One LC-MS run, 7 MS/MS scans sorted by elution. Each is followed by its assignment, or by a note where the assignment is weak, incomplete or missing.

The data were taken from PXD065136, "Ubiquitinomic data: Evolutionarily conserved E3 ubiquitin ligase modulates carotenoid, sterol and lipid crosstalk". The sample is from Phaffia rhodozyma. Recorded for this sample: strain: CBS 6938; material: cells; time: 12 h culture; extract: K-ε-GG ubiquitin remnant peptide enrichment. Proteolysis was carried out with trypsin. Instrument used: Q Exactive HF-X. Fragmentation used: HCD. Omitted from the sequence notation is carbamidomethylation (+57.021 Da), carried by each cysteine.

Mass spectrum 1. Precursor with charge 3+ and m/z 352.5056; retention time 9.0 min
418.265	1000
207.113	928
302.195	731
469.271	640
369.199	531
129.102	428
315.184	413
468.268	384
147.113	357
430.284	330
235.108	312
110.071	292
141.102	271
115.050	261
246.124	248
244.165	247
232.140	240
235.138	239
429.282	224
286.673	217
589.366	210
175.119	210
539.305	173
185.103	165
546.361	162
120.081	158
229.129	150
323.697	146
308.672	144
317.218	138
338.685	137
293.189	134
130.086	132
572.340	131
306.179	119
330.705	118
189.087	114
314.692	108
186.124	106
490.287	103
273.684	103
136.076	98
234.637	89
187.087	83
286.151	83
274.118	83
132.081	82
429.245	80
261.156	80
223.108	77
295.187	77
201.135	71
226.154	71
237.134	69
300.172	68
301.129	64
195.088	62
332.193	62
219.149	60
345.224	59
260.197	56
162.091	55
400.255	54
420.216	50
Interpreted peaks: 175.12 -> y1+ | 232.14 -> y2+ | 345.22 -> y3+ | 539.31 -> y5+ | 338.69 -> y6++ | 420.22 -> y7++ | 189.09 -> a2+ | 110.07 -> Imm-H | 136.08 -> Imm-Y
Proposed peptide: SEYHGHLGR, fairly high, 90%
Calculated monoisotopic mass: 1054.4944 Da; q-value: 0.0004

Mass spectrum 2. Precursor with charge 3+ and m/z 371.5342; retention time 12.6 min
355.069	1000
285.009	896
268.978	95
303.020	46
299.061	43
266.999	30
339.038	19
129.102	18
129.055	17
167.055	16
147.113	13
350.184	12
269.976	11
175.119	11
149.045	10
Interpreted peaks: 175.12 -> y1+
Proposed peptide: THMETPIKR, low, 60%

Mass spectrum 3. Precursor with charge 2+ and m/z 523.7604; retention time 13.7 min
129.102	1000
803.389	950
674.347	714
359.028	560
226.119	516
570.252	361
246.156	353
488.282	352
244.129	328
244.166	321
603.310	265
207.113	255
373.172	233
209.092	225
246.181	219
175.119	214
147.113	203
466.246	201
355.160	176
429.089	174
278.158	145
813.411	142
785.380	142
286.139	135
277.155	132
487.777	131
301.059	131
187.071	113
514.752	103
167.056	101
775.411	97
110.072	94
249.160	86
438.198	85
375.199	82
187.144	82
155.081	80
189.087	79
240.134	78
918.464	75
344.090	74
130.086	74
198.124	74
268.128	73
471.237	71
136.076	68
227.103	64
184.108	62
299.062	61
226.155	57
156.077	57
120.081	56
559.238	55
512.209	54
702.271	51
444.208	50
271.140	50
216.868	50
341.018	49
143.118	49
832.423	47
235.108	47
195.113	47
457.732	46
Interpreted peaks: 175.12 -> y1+ | 246.16 -> y2+ | 375.20 -> y3+ | 488.28 -> y4+ | 603.31 -> y5+ | 674.35 -> y6+ | 803.39 -> y7+ | 466.25 -> y8++ | 244.13 -> b2+ | 373.17 -> b3+ | 444.21 -> b4+ | 559.24 -> b5+ | 785.38 -> y7-H2O+ | 457.73 -> y8-NH3++ | 226.12 -> b2-H2O+ | 227.10 -> b2-NH3+ | 355.16 -> b3-H2O+ | 514.75 -> parent-H2O++ | 187.07 -> int. AD
Proposed peptide: DKEADLEAR, high, 99%
Calculated monoisotopic mass: 1045.5040 Da; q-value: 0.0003

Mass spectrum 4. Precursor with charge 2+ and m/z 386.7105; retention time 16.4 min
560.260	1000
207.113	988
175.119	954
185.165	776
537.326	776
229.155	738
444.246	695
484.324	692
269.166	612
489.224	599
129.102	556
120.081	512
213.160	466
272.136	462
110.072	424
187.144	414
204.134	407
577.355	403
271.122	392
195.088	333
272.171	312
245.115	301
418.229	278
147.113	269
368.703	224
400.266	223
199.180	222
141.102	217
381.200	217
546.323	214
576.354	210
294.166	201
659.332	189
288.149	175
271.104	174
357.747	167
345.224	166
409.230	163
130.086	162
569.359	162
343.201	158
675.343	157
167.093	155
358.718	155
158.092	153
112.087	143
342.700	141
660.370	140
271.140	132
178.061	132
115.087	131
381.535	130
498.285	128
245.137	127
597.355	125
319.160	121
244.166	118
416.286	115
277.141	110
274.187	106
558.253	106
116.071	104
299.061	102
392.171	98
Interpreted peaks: 175.12 -> y1+ | 392.17 -> y3+ | 489.22 -> y4+ | 245.12 -> y4++ | 560.26 -> y5+ | 659.33 -> y6+ | 213.16 -> b2+ | 158.09 -> y1-NH3+ | 185.17 -> a2+ | 112.09 -> Imm-R-NH3
Proposed peptide: IVAPGCR, high, 98%
Calculated monoisotopic mass: 771.4061 Da; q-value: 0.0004

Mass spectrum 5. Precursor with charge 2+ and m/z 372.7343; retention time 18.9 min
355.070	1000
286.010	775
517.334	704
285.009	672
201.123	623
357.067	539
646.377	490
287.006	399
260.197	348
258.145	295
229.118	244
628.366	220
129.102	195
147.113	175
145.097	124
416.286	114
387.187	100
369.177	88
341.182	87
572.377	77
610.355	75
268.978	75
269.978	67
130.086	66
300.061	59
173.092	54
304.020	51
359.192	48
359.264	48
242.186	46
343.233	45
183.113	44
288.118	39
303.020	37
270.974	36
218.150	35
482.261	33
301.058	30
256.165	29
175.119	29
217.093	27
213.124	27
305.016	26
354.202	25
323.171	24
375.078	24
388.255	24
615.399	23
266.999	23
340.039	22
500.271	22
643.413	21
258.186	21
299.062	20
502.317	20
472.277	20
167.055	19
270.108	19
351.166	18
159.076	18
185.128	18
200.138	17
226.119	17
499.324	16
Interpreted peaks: 147.11 -> y1+ | 218.15 -> y2+ | 388.26 -> y4+ | 572.38 -> y6+ | 643.41 -> y7+ | 173.09 -> b2+ | 129.10 -> y1-H2O+ | 130.09 -> y1-NH3+ | 200.14 -> y2-H2O+ | 201.12 -> y2-NH3+ | 226.12 -> b3-H2O+ | 145.10 -> a2+
Proposed peptide: TAALAVAK, fairly high, 90%
Calculated monoisotopic mass: 743.4541 Da; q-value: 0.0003
Looks chimeric with: VETGVIK (2+), giving 229.12 -> b2+ | 260.20 -> y2+ | 359.26 -> y3+ | 387.19 -> b4+ | 416.29 -> y4+ | 517.33 -> y5+ | 646.38 -> y6+

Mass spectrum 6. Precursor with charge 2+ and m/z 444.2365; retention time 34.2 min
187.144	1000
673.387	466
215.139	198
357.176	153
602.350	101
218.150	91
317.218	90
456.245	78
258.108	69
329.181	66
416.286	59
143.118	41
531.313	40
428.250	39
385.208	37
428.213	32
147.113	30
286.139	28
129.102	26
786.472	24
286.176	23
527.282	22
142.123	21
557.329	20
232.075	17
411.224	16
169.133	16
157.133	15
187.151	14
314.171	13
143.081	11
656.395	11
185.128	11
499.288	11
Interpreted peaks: 147.11 -> y1+ | 218.15 -> y2+ | 557.33 -> y5+ | 656.40 -> y6+ | 232.08 -> b2+ | 129.10 -> y1-H2O+
Proposed peptide: ACVPELAK, fairly high, 90%
Calculated monoisotopic mass: 886.4582 Da; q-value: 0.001
Looks chimeric with: TLAADVVAK (2+), giving 215.14 -> b2+ | 286.18 -> b3+ | 317.22 -> y3+ | 416.29 -> y4+ | 531.31 -> y5+ | 602.35 -> y6+ | 673.39 -> y7+ | 786.47 -> y8+

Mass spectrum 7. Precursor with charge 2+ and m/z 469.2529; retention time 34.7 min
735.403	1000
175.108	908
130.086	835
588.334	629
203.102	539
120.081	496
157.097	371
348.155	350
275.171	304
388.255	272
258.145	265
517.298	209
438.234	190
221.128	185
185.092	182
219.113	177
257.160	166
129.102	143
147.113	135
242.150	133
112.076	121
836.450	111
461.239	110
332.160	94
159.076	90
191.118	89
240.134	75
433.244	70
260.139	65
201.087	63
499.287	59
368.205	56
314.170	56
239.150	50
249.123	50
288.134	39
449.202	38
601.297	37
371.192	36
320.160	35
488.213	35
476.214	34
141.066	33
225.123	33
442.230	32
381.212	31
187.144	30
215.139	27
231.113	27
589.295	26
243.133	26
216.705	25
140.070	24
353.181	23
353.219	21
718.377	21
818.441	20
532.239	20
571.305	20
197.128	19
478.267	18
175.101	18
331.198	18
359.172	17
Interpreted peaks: 147.11 -> y1+ | 275.17 -> y2+ | 388.26 -> y3+ | 517.30 -> y4+ | 588.33 -> y5+ | 735.40 -> y6+ | 368.21 -> y6++ | 836.45 -> y7+ | 203.10 -> b2+ | 129.10 -> y1-H2O+ | 130.09 -> y1-NH3+ | 257.16 -> y2-H2O+ | 258.15 -> y2-NH3+ | 499.29 -> y4-H2O+ | 571.31 -> y5-NH3+ | 718.38 -> y6-NH3+ | 818.44 -> y7-H2O+ | 185.09 -> b2-H2O+ | 332.16 -> b3-H2O+ | 532.24 -> b5-H2O+ | 175.11 -> a2+ | 191.12 -> int. FA-CO | 201.09 -> int. AE | 215.14 -> int. EI-CO | 219.11 -> int. FA | 221.13 -> int. TF-CO | 225.12 -> int. EI-H2O | 231.11 -> int. TF-H2O | 242.15 -> int. IQ | 243.13 -> int. EI | 249.12 -> int. TF | 314.17 -> int. AEI | 320.16 -> int. TFA | 348.16 -> int. FAE | 353.18 -> int. EIQ-H2O | 371.19 -> int. EIQ | 442.23 -> int. AEIQ | 449.20 -> int. TFAE | 461.24 -> int. FAEI | 120.08 -> Imm-F
Proposed peptide: TTFAEIQK, high, 99%
Calculated monoisotopic mass: 936.4916 Da; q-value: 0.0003